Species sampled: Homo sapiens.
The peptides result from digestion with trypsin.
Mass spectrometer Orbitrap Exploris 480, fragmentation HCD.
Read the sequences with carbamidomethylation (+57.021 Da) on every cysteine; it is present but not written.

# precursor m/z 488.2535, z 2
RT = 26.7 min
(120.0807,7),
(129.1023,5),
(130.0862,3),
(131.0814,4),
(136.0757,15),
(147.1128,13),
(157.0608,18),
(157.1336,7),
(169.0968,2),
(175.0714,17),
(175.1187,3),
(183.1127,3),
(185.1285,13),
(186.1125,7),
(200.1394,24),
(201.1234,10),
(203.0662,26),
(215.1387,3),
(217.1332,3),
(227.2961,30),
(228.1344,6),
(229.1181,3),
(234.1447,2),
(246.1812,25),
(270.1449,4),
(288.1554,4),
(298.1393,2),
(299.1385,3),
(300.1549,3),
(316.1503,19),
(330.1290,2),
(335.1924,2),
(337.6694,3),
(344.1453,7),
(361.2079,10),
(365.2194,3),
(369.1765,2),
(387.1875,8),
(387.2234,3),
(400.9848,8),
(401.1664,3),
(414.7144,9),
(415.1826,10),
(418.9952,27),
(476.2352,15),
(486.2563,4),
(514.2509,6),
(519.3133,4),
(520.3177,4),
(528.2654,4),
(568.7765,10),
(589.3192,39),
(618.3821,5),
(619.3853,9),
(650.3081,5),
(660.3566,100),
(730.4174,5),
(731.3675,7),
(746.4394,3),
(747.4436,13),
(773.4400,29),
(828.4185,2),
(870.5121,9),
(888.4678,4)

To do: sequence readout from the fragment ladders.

The 2+ precursor at m/z 488.2535 corresponds to a neutral mass of 974.492 Da.

Starting from water plus a proton (19.018), the y series reads from the C-terminus:
y1 147.1128: +128.0950 = K
y2 246.1812: +99.0684 = V
y3 361.2079: +115.0267 = D
y4 476.2352: +115.0273 = D
y5 589.3192: +113.0840 = L/I
y6 660.3566: +71.0374 = A
y7 773.4400: +113.0834 = L/I
y8 888.4678: +115.0278 = D
What remains between the final y ion and the whole peptide (MH+)? 87.03 = S

b series, read from the N-terminus, beginning at a proton (1.007):
b2 203.0662: +202.0589 = perhaps A + M, or D + S (order unknown)
b3 316.1503: +113.0841 = L/I
b4 387.1875: +71.0372 = A

It matches SDIAIDDVK, which is 974.492 Da by calculation. Telling L from I takes more than these masses.

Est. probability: 0.99
What each peak is: {"129.1023": "y1-H2O+", "130.0862": "y1-NH3+", "147.1128": "y1+", "157.1336": "int IA-CO", "175.0714": "a2+", "185.1285": "int IA", "201.1234": "int DI-CO", "203.0662": "b2+", "229.1181": "int DI", "246.1812": "y2+", "288.1554": "a3+", "298.1393": "b3-H2O+", "300.1549": "int DIA", "316.1503": "b3+", "330.1290": "int DDV", "344.1453": "int IDD", "361.2079": "y3+", "369.1765": "b4-H2O+", "387.1875": "b4+", "387.2234": "y7++", "415.1826": "int AIDD", "476.2352": "y4+", "589.3192": "y5+", "660.3566": "y6+", "773.4400": "y7+", "888.4678": "y8+"}
Probable co-eluting peptide: NLQVALTSK (2+), giving b2+ 228.1344, y2+ 234.1447, y3+ 335.1924, y5+ 519.3133, y6+ 618.3821, y7+ 746.4394